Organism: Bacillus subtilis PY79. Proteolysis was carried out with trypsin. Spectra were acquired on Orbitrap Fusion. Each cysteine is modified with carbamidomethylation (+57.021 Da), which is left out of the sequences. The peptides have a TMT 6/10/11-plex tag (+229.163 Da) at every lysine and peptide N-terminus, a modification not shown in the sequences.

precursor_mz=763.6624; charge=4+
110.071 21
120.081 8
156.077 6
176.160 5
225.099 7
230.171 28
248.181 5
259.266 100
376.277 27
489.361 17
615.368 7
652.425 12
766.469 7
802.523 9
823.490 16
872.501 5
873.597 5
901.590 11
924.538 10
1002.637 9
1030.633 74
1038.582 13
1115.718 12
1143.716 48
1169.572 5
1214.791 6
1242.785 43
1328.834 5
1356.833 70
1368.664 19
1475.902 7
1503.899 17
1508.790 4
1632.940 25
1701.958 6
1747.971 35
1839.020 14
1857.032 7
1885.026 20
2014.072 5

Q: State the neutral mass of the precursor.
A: The m/z less the proton mass (1.00728), all multiplied by 4, is 3050.620 Da.

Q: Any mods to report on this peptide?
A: No reportable modification.

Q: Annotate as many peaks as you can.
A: y1 +K at 376.277, y2 +L at 489.361, y3 +Y at 652.425, y4 +N at 766.469, y5 +G at 823.490, y6 +T at 924.538, y7 +N at 1038.582, b3 +TNK at 802.523, b4 +V at 901.590, b5 +E at 1030.633, b6 +I at 1143.716, b7 +V at 1242.785, b8 +N at 1356.833, b9 +F at 1503.899, b10 +E at 1632.940, b11 +D at 1747.971, b12 +H at 1885.026, b13 +E at 2014.072, a4 at 873.597, a5 at 1002.637, a6 at 1115.718, a7 at 1214.791, a8 at 1328.834, a9 at 1475.902, a12 at 1857.032, Imm-H at 110.071, Imm-F at 120.081, intact tag at 230.171

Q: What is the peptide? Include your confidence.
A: TNKVEIVNFEDHENTGNYLK
Probability correct: 99%

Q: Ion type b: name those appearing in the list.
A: b3, b4, b5, b6, b7, b8, b9, b10, b11, b12 and b13.

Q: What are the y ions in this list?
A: y1, y2, y3, y4, y5, y6 and y7.

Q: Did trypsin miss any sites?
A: Yes: after K3 (1 in all).